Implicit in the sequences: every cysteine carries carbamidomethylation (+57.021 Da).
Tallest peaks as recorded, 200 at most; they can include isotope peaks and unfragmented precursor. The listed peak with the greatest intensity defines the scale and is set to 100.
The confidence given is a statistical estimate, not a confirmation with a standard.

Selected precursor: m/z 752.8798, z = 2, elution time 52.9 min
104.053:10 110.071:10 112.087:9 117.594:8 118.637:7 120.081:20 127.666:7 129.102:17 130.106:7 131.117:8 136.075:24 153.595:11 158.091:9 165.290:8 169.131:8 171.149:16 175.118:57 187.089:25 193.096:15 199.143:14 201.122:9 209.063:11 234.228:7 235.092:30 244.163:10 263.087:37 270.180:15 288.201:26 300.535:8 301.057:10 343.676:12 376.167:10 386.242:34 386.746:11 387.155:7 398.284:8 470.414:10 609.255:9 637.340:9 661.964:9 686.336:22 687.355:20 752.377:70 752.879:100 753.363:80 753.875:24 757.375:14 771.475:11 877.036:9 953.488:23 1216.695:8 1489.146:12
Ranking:
1) MMIENDLEVVRR, probability 90%
Mods: none; Formula: C62H109N19O20S2; Theoretical neutral mass: 1503.7538 Da; Mass error: -5.8 ppm; Intensity explained: 35%; Bond coverage: 5 of 11; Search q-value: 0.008; From protein: GDP-mannose 4,6-dehydratase (MUR, A0A0K2GG12); Position in protein: 319-330; Species: Nitrospira moscoviensis; Neutral mass: 1503.745 Da
Fragment annotation:
y1: 175.118
y6: 771.475
y6++: 386.242
y11++: 687.355
b2: 263.087
b3: 376.167
y1-NH3: 158.091
a2: 235.092
precursor++: 752.879
Imm-M: 104.053
Imm-R-NH3: 112.087
y6++ iso1: 386.746

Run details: Sample species: Nitrospira moscoviensis. Enzyme used for proteolysis: trypsin. Spectra from Q Exactive.